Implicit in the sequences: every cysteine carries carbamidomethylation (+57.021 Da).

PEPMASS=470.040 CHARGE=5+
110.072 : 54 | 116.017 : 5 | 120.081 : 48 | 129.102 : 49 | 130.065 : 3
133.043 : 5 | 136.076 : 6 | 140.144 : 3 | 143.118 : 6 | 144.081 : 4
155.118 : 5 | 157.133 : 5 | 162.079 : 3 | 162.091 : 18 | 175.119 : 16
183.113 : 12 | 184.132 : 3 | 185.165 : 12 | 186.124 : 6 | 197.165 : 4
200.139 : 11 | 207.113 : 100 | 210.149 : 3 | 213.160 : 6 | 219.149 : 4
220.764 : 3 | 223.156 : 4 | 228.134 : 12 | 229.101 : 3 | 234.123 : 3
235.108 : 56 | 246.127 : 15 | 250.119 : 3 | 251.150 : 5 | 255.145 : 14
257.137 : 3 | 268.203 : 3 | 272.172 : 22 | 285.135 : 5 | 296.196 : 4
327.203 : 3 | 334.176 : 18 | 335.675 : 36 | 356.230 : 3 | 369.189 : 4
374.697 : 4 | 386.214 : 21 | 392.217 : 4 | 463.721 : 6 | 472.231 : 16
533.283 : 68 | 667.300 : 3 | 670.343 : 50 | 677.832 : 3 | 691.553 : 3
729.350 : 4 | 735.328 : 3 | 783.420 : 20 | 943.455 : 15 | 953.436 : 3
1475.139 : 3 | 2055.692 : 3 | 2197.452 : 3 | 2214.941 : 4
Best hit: SFVLN(+0.98)LGKDSNNLCLHFNPR, probability 30% / SFVLNLGKDSN(+0.98)NLCLHFNPR, probability 25% / SFVLNLGKDSNN(+0.98)LCLHFNPR, probability 25% / SFVLNLGKDSNNLCLHFNPR picked at isotope +1, probability 5%
Source protein: Galectin-1 (LGALS1, P09382); Protein's organism: Homo sapiens; Neutral mass: 2345.164 Da
Marked peaks under the best match: 175.12 [y1] | 272.17 [y2] | 386.21 [y3] | 533.28 [y4] | 670.34 [y5] | 335.68 [y5^2+] | 783.42 [y6] | 392.22 [y6^2+] | 943.46 [y7] | 472.23 [y7^2+] | 235.11 [b2] | 334.18 [b3] | 255.15 [y2-NH3] | 369.19 [y3-NH3] | 463.72 [y7-NH3^2+] | 735.33 [y12-NH3^2+] | 207.11 [a2] | 185.17 [int VL-CO] | 186.12 [int GK] | 200.14 [int NL-CO] | 213.16 [int VL] | 223.16 [int LH-CO] | 228.13 [int NL] | 251.15 [int LH] | 285.14 [int HF] | 110.07 [imm(H)] | 120.08 [imm(F)] | 133.04 [imm(C(cam))]

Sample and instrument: The sample originates from Homo sapiens. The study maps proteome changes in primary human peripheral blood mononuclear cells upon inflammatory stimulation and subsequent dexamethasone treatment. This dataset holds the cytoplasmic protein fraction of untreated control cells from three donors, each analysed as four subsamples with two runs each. Peptides were produced with trypsin as the protease. Fragmented using HCD.